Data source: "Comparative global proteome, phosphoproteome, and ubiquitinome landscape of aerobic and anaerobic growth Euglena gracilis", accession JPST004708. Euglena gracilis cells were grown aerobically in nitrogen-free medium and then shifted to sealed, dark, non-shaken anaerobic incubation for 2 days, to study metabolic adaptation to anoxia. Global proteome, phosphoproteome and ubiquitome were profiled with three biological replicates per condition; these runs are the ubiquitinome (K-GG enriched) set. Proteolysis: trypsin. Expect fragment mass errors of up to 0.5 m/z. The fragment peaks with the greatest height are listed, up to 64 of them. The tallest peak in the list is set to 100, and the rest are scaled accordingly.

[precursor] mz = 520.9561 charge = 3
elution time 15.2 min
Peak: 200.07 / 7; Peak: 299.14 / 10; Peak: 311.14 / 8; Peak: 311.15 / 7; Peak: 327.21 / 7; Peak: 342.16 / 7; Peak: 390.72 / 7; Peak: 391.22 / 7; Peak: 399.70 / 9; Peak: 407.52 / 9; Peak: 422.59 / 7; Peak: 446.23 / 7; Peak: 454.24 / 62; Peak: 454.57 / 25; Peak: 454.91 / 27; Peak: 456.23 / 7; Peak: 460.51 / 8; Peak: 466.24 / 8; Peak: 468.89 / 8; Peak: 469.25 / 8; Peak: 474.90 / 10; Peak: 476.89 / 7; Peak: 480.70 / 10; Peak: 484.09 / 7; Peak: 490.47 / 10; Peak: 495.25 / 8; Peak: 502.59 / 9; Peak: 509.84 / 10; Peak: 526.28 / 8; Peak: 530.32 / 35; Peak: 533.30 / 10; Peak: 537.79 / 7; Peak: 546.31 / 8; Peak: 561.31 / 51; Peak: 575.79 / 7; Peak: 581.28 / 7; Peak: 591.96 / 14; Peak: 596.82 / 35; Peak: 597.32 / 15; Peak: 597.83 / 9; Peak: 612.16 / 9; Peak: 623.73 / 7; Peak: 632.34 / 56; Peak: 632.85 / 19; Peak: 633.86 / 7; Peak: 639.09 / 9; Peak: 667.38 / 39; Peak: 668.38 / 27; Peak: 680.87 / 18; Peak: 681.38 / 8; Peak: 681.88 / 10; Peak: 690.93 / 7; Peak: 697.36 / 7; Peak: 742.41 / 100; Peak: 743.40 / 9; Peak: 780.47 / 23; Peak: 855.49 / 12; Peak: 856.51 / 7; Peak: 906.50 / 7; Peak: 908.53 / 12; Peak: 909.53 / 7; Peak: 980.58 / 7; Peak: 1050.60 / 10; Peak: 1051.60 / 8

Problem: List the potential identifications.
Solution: EAPAAAAAQIHK(gg)IR
Conf.: near certain, 99%
Could also be: none found

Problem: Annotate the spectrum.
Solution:
| m/z | ion |
|---|---|
| 390.72 | y5²⁺ |
| 454.24 | y12³⁺ |
| 490.47 | y7²⁺ |
| 530.32 | y3 |
| 561.31 | y9²⁺ |
| 596.82 | y10²⁺ |
| 632.34 | y11²⁺ |
| 667.38 | y4 |
| 680.87 | y12²⁺ |
| 780.47 | y5 |
| 908.53 | y6 |
| 909.53 | y6+i |
| 1050.60 | y8 |
| 1051.60 | y8+i |

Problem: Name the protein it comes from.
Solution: 40S small subunit ribosomal protein uS10 (A0A7L5NSX9), residues 10 to 23.

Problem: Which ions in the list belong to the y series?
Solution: y3, y4, y5, y6, y7, y8, y9, y10, y11 and y12.

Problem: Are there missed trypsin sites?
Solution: Missed cleavages: none.